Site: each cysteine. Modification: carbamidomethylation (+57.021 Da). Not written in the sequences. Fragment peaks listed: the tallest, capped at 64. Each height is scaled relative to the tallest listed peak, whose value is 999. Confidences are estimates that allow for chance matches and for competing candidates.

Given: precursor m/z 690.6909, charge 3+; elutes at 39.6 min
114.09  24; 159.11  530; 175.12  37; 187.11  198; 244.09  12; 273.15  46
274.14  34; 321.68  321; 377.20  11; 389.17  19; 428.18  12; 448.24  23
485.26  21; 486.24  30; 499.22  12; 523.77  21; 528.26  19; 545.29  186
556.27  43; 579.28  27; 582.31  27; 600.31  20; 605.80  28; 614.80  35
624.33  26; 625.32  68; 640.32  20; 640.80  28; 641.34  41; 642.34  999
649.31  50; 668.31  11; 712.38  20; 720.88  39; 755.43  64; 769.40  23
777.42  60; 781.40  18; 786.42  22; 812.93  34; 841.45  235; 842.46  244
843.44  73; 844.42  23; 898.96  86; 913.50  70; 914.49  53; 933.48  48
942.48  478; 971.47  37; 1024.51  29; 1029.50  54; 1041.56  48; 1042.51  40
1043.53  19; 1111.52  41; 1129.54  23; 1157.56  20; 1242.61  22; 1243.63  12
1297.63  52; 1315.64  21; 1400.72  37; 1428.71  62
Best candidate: SVSN[Deamidated]GALRQDQASLPPAMAR - 99%
Modifications: deamidation on N4 | Formula: C85H144N28O30S | Explained intensity: 85% | Protein match: Tyrosine-protein phosphatase non-receptor type 14 (PTPN14, Q15678) | Protein positions: 758-777 | Taxon: Homo sapiens | Order not shown by the fragments: S1-V2, Q9-D10, M18-A19
Peaks accounted for:
  159.11 a2
  175.12 y1
  187.11 b2
  244.09 internal QD
  273.15 y5 2+
  274.14 b3
  321.68 y6 2+
  377.20 y3
  389.17 b4
  428.18 b5-H2O
  448.24 y4
  499.22 b6-H2O
  528.26 y5-NH3
  545.29 y5
  579.28 b11 2+
  605.80 b12-H2O 2+
  614.80 b12 2+
  625.32 y6-NH3
  642.34 y6
  649.31 b13-H2O 2+
  720.88 y13 2+
  755.43 y7
  777.42 y14 2+
  786.42 b8
  812.93 y15 2+
  841.45 y16 2+
  842.46 y8
  898.96 y17 2+
  913.50 y9
  933.48 y18-H2O 2+
  942.48 y18 2+
  1029.50 b10
  1041.56 y10
  1157.56 b11
  1297.63 b13-H2O
  1315.64 b13
  1400.72 a14
  1428.71 b14

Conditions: Sample from Homo sapiens. Cleavage enzyme: trypsin. Fragmentation was done with HCD.